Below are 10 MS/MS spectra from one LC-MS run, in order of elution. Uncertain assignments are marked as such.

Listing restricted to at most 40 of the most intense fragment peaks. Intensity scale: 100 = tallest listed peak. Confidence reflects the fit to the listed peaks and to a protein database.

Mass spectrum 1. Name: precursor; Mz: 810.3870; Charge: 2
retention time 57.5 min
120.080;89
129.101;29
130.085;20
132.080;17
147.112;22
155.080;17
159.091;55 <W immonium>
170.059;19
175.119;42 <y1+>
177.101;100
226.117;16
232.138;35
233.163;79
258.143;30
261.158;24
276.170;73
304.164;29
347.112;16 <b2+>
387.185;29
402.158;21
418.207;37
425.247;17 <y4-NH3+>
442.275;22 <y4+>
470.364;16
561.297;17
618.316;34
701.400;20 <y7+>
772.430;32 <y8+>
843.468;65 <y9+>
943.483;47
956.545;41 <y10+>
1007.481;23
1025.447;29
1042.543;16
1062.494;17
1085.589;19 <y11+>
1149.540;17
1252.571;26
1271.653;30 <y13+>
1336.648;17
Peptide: WC[+57.0215]DAEIAASATPAVR via the M+2 peak (99%)
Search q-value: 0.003; Organism: Nitrospira moscoviensis

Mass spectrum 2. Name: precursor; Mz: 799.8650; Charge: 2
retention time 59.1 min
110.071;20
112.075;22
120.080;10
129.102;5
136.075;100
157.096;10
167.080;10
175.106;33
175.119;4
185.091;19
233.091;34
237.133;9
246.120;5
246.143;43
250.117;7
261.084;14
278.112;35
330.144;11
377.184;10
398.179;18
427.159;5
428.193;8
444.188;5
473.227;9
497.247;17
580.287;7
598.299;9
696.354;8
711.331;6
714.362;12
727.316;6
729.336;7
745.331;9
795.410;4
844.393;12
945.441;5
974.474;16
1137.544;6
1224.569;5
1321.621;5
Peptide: no reliable match

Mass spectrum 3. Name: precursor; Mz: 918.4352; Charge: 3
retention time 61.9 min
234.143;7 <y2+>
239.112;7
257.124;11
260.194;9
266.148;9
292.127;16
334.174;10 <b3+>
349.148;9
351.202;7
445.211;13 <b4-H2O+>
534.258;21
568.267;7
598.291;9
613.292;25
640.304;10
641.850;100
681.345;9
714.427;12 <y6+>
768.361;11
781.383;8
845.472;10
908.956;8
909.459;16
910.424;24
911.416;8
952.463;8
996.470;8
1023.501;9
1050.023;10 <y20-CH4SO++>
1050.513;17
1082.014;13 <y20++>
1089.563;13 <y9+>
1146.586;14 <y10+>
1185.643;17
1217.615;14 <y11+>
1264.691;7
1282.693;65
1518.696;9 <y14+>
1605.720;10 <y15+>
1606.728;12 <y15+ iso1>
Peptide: LGYQ[+0.9840]QPVTM[+15.9949]ISADDAGPYDRPNISK (40%); else LGYQQ[+0.9840]PVTM[+15.9949]ISADDAGPYDRPNISK (35%); else LGYQQPVTM[+15.9949]ISADDAGPYDRPNISK via the M+1 peak (15%)
Either deamidation, or the instrument picked a heavier isotope.
Organism: Nitrospira moscoviensis

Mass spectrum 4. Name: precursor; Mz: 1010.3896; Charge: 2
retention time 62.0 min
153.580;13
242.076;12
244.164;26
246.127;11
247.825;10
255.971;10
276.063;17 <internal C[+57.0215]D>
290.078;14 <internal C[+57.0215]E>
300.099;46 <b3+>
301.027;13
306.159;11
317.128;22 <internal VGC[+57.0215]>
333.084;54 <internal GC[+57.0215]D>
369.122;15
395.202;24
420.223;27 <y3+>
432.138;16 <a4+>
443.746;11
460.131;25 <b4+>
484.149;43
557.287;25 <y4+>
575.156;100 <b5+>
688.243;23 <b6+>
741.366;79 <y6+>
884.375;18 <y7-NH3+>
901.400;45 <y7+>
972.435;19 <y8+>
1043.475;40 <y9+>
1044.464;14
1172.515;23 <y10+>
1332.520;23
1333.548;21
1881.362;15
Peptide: C[+39.9949]VGC[+57.0215]DLC[+57.0215]EAAC[+57.0215]PSHC[+57.0215]IK (70%); else something else (30%)

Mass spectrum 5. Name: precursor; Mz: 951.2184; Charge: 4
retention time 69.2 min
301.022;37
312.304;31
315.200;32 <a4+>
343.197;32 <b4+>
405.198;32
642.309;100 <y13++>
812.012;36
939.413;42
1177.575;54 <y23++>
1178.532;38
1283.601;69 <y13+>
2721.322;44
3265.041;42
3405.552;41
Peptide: TAGLADGIVITPSHNPPEDGGIKYNPPEGGPADTDVTK via the M+1 peak (60%); else something else (40%)

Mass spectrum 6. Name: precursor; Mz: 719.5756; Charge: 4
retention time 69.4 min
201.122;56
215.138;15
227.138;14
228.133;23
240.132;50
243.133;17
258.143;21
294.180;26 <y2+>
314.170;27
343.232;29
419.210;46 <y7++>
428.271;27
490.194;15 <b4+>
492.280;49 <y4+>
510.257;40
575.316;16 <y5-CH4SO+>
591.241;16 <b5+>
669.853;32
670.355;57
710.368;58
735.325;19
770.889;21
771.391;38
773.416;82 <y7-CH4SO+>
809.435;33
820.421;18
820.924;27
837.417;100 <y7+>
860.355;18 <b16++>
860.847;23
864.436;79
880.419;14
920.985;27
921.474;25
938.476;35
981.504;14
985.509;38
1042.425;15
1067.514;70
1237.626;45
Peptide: DMKDTSPDGDKIGDDEFAVPTM[+15.9949]PTFK via the M+2 peak (60%); else something else (40%)

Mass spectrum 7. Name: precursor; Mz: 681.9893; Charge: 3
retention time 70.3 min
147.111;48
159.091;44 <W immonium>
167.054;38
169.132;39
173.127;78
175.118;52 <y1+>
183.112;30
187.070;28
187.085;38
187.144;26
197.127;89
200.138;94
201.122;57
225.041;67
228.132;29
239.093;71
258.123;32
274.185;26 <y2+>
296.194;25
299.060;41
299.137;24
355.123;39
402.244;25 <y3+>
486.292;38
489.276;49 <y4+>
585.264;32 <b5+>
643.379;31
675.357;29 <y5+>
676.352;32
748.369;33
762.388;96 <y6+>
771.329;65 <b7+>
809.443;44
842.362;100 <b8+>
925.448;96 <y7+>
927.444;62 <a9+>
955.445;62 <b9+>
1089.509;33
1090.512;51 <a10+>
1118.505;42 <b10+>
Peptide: SRDPEGEALYYSWSQVR via the M+1 peak (99%)
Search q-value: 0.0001; Organism: Nitrospira moscoviensis

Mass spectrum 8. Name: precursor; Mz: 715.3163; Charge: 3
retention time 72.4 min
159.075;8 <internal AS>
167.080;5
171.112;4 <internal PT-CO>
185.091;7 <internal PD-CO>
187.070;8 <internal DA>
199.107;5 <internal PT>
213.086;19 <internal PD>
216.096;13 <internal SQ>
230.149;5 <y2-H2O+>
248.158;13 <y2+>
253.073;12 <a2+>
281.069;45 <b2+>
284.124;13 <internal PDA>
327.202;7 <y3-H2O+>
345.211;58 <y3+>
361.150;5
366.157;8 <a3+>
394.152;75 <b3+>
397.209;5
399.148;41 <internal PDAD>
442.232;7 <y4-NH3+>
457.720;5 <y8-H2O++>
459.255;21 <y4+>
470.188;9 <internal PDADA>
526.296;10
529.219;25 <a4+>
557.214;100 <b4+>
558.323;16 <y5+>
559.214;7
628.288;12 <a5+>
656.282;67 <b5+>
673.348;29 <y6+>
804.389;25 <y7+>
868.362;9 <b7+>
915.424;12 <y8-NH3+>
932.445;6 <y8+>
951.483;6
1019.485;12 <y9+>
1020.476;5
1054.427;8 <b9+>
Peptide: C[+39.9949]HLYVPDADASQMDVNPTK (75%); else something else (25%)

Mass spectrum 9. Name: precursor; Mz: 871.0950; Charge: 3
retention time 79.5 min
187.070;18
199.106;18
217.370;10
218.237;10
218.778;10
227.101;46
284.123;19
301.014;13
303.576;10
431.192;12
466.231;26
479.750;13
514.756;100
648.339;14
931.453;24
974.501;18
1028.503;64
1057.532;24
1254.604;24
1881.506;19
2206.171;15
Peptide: not identified

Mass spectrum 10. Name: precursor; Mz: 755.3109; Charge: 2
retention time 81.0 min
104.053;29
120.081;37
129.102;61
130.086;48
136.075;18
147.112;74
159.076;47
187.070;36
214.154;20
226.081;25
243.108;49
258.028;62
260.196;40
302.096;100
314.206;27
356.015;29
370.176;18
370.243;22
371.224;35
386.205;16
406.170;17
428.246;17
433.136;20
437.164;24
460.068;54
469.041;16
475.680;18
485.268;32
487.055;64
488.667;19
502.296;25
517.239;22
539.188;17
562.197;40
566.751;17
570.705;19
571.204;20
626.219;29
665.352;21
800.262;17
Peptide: no reliable match

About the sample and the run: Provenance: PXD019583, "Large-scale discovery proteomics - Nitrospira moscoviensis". The biological source of the sample is Nitrospira moscoviensis. The sample: run type: fraction series; strain: M-1; genome: NZ_CP011801.1; material: cells; medium: NOB mineral salts medium with nitrite; setting: membrane bioreactor, steady state; extract: soluble protein fraction, high pH reversed-phase fractionated; fraction: high pH fraction 4. Digestion: trypsin. Instrument for these spectra: Q Exactive.